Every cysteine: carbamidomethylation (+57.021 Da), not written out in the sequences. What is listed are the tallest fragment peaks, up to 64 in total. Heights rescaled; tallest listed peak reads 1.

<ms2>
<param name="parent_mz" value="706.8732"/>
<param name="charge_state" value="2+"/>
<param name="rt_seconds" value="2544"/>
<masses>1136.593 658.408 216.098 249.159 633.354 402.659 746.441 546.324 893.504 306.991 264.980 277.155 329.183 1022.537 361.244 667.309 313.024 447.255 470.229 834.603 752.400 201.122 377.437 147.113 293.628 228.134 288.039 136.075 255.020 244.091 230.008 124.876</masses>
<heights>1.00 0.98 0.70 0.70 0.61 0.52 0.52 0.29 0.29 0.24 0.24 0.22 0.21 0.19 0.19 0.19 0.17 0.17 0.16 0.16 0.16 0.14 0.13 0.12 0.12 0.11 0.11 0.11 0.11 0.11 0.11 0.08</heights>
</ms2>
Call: IYNEFISVQATK [near certain, 99%]
Modifications: none | Formula: C65H101N15O20 | Calculated mass: 1411.7347 Da | Error: -2.0 ppm | Intensity explained: 60% | Cleavages seen: 8 of 11 | Species: Homo sapiens | Precursor neutral mass: 1411.732 Da | Stretches of unproven order: I1-Y2, Q9-T11
Fragment matches: y1 +K = 147.113; y4 +QAT = 447.255; y5 +V = 546.324; y6 +S = 633.354; y7 +I = 746.441; y8 +F = 893.504; y9 +E = 1022.537; y10 +N = 1136.593; b2 +IY = 277.155; b5 +NEF = 667.309; a2 = 249.159; internal-IS = 201.122; internal-NE-CO = 216.098; internal-VQ = 228.134; internal-NE = 244.091; imm Y = 136.075

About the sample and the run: The sample was prepared from Homo sapiens. Cleavage enzyme: trypsin. Fragmentation by HCD.